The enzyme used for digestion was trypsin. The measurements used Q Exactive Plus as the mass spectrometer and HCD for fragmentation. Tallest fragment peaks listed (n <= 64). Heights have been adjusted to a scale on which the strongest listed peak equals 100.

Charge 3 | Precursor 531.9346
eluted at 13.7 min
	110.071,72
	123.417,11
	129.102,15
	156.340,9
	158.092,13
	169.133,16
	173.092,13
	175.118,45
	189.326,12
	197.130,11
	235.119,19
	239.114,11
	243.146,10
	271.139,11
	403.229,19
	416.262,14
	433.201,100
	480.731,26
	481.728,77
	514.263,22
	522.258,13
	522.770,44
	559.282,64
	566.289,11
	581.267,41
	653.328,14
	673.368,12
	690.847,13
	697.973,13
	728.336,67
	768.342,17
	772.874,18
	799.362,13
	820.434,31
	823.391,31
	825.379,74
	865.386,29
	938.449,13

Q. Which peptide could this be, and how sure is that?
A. KQTGSGPLGN[Deamidated]SYVER
Chance of being right: 99%

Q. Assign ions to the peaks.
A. {"y_1": 175.118, "y_3": 403.229, "y_4": 566.289, "y_5": 653.328, "y_6": 768.342, "y_7": 825.379, "y_8": 938.449, "b_6": 559.282, "y_1-NH3": 158.092, "b_6-H2O^2+": 271.139}

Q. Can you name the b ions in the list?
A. b6.

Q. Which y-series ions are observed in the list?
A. y1, y3, y4, y5, y6, y7 and y8.

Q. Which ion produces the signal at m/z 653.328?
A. The ion y_5 accounts for m/z 653.328: the last 5 residues (SYVER), charge 1+.